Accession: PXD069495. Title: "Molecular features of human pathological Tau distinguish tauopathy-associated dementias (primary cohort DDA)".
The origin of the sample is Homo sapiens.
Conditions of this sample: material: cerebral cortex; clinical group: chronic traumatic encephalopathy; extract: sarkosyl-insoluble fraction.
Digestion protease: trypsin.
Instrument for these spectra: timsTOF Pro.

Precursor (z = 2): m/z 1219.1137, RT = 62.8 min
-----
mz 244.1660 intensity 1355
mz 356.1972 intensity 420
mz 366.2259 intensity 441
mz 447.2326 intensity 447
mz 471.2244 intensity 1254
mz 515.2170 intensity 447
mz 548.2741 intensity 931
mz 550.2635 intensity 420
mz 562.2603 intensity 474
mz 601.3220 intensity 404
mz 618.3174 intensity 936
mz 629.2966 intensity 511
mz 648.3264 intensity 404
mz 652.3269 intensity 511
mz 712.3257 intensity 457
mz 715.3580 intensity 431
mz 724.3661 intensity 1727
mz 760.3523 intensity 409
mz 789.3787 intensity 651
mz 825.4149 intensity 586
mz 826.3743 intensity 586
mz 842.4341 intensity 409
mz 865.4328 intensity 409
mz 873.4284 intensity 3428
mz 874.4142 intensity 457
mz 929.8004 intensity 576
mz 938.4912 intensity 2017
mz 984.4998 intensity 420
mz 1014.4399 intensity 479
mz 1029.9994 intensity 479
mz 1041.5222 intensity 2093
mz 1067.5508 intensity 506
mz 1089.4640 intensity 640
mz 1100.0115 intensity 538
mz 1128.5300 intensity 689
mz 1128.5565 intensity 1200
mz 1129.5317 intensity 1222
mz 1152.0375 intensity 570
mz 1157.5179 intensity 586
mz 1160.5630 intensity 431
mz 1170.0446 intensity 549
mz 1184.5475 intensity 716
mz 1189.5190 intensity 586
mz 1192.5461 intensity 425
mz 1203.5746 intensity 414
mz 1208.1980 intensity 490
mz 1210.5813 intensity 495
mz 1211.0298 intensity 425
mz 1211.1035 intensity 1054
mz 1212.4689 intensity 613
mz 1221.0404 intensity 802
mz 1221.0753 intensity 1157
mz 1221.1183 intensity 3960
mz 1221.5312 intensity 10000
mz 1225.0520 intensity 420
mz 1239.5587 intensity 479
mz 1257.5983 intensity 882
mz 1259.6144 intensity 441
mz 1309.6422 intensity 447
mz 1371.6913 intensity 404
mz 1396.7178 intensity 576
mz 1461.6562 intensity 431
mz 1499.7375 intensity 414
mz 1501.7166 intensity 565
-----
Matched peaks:
- y2, 244.17
- y6, 618.32
- y9, 873.43
- y11, 1041.52
- y12, 1128.56
- y13, 1257.60
- y13++, 629.30
- y15, 1499.74
- b3, 356.20
- b4, 471.22
- b7, 724.37
- b8, 825.41
- b9, 938.49
- b10, 1067.55
- b12, 1309.64
- b13, 1396.72
- precursor-NH3++, 1210.58
Call: IQNDGPVTIELESPAPGTATSDPK [confident, 99%]
Molecular formula: C104H169N27O40
Calculated mass: 2436.2020 Da
Mass error: +4.4 ppm
Intensity explained: 33%
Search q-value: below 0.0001
Taxon: Homo sapiens
Measured neutral mass: 2436.213 Da